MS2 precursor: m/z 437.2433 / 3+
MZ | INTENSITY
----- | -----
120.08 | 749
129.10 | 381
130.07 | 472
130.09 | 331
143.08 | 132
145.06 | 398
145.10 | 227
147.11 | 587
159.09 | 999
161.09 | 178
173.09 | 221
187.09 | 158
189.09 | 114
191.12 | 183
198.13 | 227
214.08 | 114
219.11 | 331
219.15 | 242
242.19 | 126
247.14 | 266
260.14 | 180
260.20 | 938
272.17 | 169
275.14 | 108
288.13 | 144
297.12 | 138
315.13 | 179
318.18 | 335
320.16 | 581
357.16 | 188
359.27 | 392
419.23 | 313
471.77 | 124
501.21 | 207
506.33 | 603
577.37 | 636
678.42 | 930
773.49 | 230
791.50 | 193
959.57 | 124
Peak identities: 147.11 = y1; 260.20 = y2; 359.27 = y3; 506.33 = y4; 577.37 = y5; 678.42 = y6; 791.50 = y7; 145.06 = b2; 129.10 = y1-H2O; 130.09 = y1-NH3; 242.19 = y2-H2O; 773.49 = y7-H2O; 959.57 = y8-H2O; 214.08 = b3-H2O; 315.13 = b4-H2O; 501.21 = b5-H2O; 145.10 = internal-TA-CO; 161.09 = internal-ST-CO; 173.09 = internal-TA; 189.09 = internal-ST; 191.12 = internal-AF-CO; 219.11 = internal-AF; 219.15 = internal-FV-CO; 247.14 = internal-FV; 260.14 = internal-TW-CO; 288.13 = internal-TW; 318.18 = internal-AFV; 320.16 = internal-TAF; 419.23 = internal-TAFV; 120.08 = Imm-F; 159.09 = Imm-W
Assignment: GSSTWLTAFVLK
Reliability: 99%
Elemental formula: C62H96N14O17
Share of listed intensity explained: 87%
Bonds covered: 8 of 11
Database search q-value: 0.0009
Organism: Homo sapiens
Neutral mass: 1308.708 Da

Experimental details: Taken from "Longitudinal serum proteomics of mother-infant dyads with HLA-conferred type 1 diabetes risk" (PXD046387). Sample from Homo sapiens. Experimental condition: material: serum; clinical group: HLA-conferred type 1 diabetes risk; time: time of delivery. Peptides were generated by digestion with trypsin. Spectra from Q Exactive HF, fragmentation method HCD.